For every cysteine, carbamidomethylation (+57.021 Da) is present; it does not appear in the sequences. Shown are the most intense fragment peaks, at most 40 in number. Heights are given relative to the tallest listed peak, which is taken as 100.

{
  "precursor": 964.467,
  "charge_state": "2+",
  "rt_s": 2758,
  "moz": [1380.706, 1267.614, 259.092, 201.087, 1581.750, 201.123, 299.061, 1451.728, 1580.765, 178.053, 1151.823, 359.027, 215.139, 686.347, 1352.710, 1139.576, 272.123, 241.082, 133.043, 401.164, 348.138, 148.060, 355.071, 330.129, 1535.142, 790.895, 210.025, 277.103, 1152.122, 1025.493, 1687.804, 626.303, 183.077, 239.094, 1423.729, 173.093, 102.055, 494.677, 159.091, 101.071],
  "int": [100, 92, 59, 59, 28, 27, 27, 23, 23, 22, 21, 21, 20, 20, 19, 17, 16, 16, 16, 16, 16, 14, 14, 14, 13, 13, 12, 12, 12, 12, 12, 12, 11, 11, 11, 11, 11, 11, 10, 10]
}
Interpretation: ELSAERPLNEQIAEAEE
Confidence: high, 99%
Modified residues: none | Elemental formula: C80H130N22O33 | Matched intensity: 71% | Bond coverage: 8 of 16 | Protein: Secretogranin-3 (SCG3, Q8WXD2) | Location: 35-51 | Measured neutral mass: 1926.919 Da | Order not fixed by the main ion series: E1-R6, P7-E10
Peak assignments: {"b12": 1380.706, "b11": 1267.614, "y2-H2O": 259.092, "int. AE": 201.087, "y14-NH3": 1581.750, "int. LS": 201.123, "b13": 1451.728, "b14": 1580.765, "a2": 215.139, "b6": 686.347, "a12": 1352.710, "b10": 1139.576, "int. AEA": 272.123, "int. AEAE": 401.164, "y3": 348.138, "y1": 148.060, "y3-H2O": 330.129, "b14++": 790.895, "y2": 277.103, "int. AE-H2O": 183.077, "int. AE-CO": 173.093, "a1": 102.055, "imm(Q)": 101.071}

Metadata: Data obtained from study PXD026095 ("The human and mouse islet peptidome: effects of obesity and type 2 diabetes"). Species in the dataset: Homo sapiens and Mus musculus. The peptides went into the measurement without being digested by a protease. The experiment used Q Exactive as its mass spectrometer.